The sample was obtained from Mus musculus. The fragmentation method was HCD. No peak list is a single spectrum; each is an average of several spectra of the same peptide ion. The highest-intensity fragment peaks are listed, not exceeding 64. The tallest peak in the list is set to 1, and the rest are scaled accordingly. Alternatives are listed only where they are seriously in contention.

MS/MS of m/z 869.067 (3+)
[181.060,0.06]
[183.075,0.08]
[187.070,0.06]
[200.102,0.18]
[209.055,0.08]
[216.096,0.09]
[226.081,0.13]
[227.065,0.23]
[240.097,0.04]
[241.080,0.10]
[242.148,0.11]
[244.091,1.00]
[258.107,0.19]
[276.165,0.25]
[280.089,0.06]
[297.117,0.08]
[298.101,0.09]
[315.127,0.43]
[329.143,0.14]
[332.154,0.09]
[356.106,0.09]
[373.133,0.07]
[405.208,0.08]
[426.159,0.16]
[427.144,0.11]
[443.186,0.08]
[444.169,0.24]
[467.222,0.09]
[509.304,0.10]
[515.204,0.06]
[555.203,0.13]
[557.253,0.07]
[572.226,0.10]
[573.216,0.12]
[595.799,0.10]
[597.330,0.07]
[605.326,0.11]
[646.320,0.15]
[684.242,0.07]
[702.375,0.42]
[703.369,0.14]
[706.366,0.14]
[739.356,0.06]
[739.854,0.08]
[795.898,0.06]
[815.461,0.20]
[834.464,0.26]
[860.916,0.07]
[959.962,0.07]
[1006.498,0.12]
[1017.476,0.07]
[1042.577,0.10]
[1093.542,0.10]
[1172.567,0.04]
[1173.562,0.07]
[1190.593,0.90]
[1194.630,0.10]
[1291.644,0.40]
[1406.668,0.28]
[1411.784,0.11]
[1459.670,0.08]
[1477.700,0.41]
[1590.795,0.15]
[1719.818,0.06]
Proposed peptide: DQAQEDAQEIADTPSGDKTSLETR
Estimated confidence: 0.99
Could also be: -
Bonds covered: 18 of 23 | Stretches of unproven order: D1-Q2, A7-Q8, G16-D17, S20-L21, T23-R24
Ion assignments:
187.07  int(DA)
200.10  int(QA)
216.10  a2
226.08  b2-H2O
227.07  b2-NH3
240.10  int(QE-H2O)
244.09  b2
258.11  int(QE)
276.17  y2
297.12  b3-H2O
298.10  b3-NH3
315.13  b3
329.14  int(AQE)
373.13  int(QED)
405.21  y3
426.16  b4-NH3
443.19  b4
444.17  int(AQED)
555.20  b5-NH3
572.23  b5
595.80  y11++
605.33  y5
646.32  y12++
706.37  y6
739.36  y14++
739.85  y14++ isotope
795.90  y15++
834.46  y7
959.96  y18++
1006.50  y9
1017.48  y19++
1093.54  y10
1173.56  y11-NH3
1190.59  y11
1291.64  y12
1406.67  y13
1477.70  y14
1590.80  y15
1719.82  y16